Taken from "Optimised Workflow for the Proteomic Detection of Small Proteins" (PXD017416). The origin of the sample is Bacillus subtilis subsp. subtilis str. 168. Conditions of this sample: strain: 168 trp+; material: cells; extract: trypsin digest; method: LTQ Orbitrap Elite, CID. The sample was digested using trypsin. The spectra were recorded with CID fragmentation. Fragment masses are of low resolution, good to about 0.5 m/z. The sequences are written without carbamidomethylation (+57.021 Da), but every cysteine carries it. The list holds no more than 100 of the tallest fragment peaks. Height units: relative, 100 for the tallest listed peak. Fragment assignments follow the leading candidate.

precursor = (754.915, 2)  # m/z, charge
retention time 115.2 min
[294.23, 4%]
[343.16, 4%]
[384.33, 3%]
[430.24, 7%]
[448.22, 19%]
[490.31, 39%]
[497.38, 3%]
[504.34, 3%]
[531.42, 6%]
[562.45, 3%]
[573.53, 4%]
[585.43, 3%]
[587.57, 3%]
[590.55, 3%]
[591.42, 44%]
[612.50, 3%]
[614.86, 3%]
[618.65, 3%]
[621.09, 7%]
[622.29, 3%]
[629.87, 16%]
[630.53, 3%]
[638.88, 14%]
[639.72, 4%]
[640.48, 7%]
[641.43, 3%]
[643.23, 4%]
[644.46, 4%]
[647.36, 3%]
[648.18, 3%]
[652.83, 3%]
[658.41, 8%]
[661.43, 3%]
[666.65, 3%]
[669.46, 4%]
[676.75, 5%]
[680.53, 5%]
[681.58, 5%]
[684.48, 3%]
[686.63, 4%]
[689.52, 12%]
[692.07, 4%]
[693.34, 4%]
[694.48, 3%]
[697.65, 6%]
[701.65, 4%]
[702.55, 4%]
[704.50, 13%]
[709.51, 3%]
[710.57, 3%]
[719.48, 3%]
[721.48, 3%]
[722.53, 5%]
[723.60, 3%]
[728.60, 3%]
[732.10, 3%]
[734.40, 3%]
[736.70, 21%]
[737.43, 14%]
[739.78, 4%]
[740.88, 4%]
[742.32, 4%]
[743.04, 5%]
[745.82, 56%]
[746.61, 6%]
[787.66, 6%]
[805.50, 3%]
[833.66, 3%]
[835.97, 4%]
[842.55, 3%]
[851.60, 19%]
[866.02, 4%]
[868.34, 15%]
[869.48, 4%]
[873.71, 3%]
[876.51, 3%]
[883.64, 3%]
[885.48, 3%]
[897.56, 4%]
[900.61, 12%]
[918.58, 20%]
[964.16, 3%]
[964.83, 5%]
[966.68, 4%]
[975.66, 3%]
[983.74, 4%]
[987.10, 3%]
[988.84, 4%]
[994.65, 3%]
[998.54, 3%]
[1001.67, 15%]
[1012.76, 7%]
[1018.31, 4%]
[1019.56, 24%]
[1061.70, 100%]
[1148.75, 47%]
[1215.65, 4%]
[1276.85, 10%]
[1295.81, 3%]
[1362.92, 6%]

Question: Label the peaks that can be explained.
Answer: 294.23 y2; 343.16 b3-H2O; 430.24 b4-H2O; 448.22 b4; 490.31 y4; 591.42 y5; 629.87 y11-H2O++; 638.88 y11++; 658.41 b6; 689.52 y12++; 704.50 y6; 745.82 prec-H2O++; 805.50 b7; 851.60 y7; 900.61 b8-H2O; 918.58 b8; 1001.67 b9-H2O; 1019.56 b9; 1061.70 y9; 1148.75 y10; 1215.65 b11; 1276.85 y11; 1362.92 b12

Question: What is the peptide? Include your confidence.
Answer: MTQSPIFLTPVFK
Certainty: almost certain

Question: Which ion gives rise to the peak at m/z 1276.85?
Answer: m/z 1276.85 = y11; the last 11 residues (QSPIFLTPVFK), charge 1+.

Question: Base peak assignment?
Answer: m/z 1061.70 represents y9, namely the last 9 residues (PIFLTPVFK), charge 1+.

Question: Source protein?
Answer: Putative mannose-6-phosphate isomerase YvyI (yvyI, P39841), residues 1 to 13.